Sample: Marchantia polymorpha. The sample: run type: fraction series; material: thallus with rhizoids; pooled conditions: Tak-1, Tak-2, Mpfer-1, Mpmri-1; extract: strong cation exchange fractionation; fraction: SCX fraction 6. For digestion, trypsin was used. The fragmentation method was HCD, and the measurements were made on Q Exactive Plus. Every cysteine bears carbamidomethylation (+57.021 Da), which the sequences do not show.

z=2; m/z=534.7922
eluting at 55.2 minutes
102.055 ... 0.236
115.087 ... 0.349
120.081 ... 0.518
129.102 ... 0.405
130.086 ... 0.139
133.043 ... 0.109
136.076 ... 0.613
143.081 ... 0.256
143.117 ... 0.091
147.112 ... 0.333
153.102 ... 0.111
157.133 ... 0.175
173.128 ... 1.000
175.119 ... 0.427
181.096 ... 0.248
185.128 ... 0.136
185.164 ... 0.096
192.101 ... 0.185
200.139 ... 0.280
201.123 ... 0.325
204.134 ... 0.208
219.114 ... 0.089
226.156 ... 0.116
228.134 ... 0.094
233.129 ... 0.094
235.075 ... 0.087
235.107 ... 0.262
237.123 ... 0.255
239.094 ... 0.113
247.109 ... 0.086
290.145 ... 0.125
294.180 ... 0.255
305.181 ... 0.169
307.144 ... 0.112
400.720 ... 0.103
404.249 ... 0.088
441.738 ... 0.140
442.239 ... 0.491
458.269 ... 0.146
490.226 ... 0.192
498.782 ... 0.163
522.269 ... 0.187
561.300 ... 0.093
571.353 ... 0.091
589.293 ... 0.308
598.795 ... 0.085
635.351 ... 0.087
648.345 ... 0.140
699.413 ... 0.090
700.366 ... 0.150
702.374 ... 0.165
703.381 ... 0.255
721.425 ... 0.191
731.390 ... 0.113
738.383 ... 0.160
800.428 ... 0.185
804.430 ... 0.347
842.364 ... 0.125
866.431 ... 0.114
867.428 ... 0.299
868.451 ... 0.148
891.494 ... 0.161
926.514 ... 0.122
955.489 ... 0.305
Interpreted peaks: {"y1+": 147.112, "y2+": 204.134, "y6+": 721.425, "y7+": 868.451, "y8+": 955.489, "b2+": 201.123, "y1-H2O+": 129.102, "y1-NH3+": 130.086, "y8-CH4SO+": 891.494, "a2+": 173.128, "imm Y": 136.076}
Possible peptides:
#1 ISM(+15.99)LQYLGK	secure, 99%
Monoisotopic mass: 1067.5685 Da
Mass error: +1.2 ppm
Backbone bonds with an ion: 5 of 8
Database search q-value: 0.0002
Residues the ladder does not order: L4-L7